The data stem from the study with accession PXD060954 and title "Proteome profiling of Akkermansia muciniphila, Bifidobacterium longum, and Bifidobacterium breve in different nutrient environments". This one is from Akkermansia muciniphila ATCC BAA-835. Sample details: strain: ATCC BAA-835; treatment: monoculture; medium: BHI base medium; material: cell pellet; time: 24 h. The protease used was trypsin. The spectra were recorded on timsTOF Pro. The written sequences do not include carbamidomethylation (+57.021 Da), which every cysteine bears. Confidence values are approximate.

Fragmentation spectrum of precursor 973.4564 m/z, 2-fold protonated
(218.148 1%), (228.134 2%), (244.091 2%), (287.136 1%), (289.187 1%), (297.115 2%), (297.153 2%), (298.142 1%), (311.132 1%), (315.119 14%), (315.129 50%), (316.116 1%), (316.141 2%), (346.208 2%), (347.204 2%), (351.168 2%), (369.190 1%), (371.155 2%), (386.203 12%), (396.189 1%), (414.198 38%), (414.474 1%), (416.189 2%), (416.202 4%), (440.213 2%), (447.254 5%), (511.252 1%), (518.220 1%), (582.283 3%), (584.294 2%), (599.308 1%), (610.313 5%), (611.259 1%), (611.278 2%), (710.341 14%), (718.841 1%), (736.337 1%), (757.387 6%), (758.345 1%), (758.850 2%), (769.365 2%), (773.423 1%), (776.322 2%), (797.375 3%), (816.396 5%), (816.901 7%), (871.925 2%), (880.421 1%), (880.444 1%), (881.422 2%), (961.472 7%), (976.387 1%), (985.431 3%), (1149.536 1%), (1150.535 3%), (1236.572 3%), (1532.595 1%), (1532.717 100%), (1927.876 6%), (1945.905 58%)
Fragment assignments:
218.148  y2
228.134  int. QV
244.091  int. DQ
287.136  a3
289.187  y3
297.115  b3-H2O
297.153  int. PAQ
315.129  b3
346.208  y4
386.203  a4
396.189  b4-H2O
414.198  b4
440.213  int. DQVP
447.254  y5
511.252  b5
582.283  b6
610.313  y6
710.341  b7
757.387  y7
758.345  y15-NH3 2+
758.850  y15-NH3 2+ isotope
797.375  b8
816.396  y16 2+
816.901  y16 2+ isotope
871.925  y17-NH3 2+
880.421  y17 2+
961.472  y9
985.431  b10
1149.536  y11
1236.572  y12
1532.717  y15
1945.905  prec
Likeliest peptide: ADQVPAQSGMGFFYTGAAK, probability 99%
PTMs: none
Chemical formula: C87H128N22O27S
Precursor mass error: -3.0 ppm
Explained intensity: 84%
Cleavages seen: 14 of 18
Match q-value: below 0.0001
From protein: glycine--tRNA ligase (Amuc_1774, B2UMN6)
Position in protein: 106-124
Taxon: Akkermansia muciniphila
Measured neutral mass: 1944.898 Da
Order not fixed by the main ion series: A1-D2, G9-M10, G11-F12, A18-K19